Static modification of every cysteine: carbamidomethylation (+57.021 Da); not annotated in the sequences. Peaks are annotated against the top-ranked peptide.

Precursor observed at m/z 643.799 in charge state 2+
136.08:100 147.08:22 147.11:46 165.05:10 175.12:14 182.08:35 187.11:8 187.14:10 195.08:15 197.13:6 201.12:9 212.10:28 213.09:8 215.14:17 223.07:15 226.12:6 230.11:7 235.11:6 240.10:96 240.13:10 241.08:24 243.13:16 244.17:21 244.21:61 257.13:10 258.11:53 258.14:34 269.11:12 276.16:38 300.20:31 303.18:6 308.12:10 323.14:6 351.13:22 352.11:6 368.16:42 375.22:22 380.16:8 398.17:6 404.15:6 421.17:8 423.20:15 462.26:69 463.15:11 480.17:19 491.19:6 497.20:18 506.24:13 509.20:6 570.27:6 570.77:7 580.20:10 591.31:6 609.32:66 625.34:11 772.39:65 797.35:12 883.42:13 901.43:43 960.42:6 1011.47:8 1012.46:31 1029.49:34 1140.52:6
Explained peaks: 136.08 -> imm Y | 147.11 -> y1 | 187.11 -> internal SV | 230.11 -> a2 | 235.11 -> internal FS | 240.10 -> b2-H2O | 241.08 -> b2-NH3 | 257.13 -> internal QQ | 258.11 -> b2 | 258.14 -> y2-H2O | 276.16 -> y2 | 368.16 -> b3-H2O | 375.22 -> y3 | 380.16 -> internal YFS-H2O | 398.17 -> internal YFS | 421.17 -> internal QEY | 462.26 -> y4 | 497.20 -> b4-H2O | 506.24 -> y8-H2O++ | 570.27 -> y9-H2O++ | 570.77 -> y9-H2O++ isotope | 591.31 -> y5-H2O | 609.32 -> y5 | 772.39 -> y6 | 883.42 -> y7-H2O | 901.43 -> y7 | 1011.47 -> y8-H2O | 1012.46 -> y8-NH3 | 1029.49 -> y8 | 1140.52 -> y9-NH3
Suggested sequence: EQQEYFSVEK
Match confidence: secure
Formula: C57H83N13O21
Calculated mass: 1285.5826 Da
Share of listed intensity explained: 64%
Bond coverage: 8 of 9
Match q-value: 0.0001
Protein match: TPR repeat protein (EHI_023300, C4LUP1)
Residues: 369-378
Stretches of unproven order: E1-Q2

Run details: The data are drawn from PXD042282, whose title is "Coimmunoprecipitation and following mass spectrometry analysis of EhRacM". The biological source of the sample is Entamoeba histolytica HM-1:IMSS. Recorded for this sample: strain: HM-1:IMSS; material: trophozoites; genotype: empty vector (pEhEx-HA mock); treatment: DSP crosslinking; medium: BIS medium; extract: anti-HA co-immunoprecipitation eluate. For digestion, trypsin was used. Spectra from Orbitrap Fusion Lumos.